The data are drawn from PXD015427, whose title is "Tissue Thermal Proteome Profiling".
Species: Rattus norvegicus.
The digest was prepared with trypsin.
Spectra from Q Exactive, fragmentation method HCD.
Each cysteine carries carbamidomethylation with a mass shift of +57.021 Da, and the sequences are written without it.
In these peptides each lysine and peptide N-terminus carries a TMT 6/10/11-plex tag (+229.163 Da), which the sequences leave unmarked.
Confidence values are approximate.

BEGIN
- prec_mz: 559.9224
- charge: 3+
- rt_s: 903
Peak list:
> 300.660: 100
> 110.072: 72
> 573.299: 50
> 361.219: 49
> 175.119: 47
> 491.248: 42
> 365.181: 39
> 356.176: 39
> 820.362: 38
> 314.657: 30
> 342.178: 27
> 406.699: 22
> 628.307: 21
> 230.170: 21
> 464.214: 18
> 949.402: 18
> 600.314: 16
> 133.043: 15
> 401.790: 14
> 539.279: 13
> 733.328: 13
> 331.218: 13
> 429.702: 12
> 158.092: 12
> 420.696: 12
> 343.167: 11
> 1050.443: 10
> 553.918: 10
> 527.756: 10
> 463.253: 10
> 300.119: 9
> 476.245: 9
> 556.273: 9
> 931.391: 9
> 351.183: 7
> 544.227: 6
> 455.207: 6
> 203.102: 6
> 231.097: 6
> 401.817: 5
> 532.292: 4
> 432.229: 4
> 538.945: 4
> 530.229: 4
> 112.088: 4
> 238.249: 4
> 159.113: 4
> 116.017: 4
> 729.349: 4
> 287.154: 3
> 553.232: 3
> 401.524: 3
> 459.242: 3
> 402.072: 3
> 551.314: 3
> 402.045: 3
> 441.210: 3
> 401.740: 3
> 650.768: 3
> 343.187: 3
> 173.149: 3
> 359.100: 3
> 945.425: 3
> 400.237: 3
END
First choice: TCHTESCPDSVR (99%)
Elemental formula: C63[13C]4H109N20[15N]O25S2
Calculated monoisotopic mass: 1676.7449 Da
Error: +0.3 ppm
Intensity explained: 71%
Bond coverage: 10 of 11
Protein match: Papilin, proteoglycan-like sulfated glycoprotein (Papln, D3ZD40)
Location: 128-139
Organism: Rattus norvegicus
Stretches of unproven order: S10-V11
Annotated peaks: 175.12 is y1+, 361.22 is y3+, 476.25 is y4+, 573.30 is y5+, 287.15 is y5++, 733.33 is y6+, 820.36 is y7+, 949.40 is y8+, 1050.44 is y9+, 331.22 is b1+, 491.25 is b2+, 628.31 is b3+, 314.66 is b3++, 729.35 is b4+, 365.18 is b4++, 429.70 is b5++, 945.43 is b6+, 553.23 is b7++, 158.09 is y1-NH3+, 556.27 is y5-NH3+, 931.39 is y8-H2O+, 356.18 is b4-H2O++, 420.70 is b5-H2O++, 464.21 is b6-H2O++, 544.23 is b7-H2O++, 463.25 is a2+, 600.31 is a3+, 553.92 is prec-H2O+++, 203.10 is int TE-CO, 231.10 is int TE, 300.12 is int PDS, 110.07 is Imm-H, 112.09 is Imm-R-NH3, 133.04 is Imm-C(cam), 230.17 is intact tag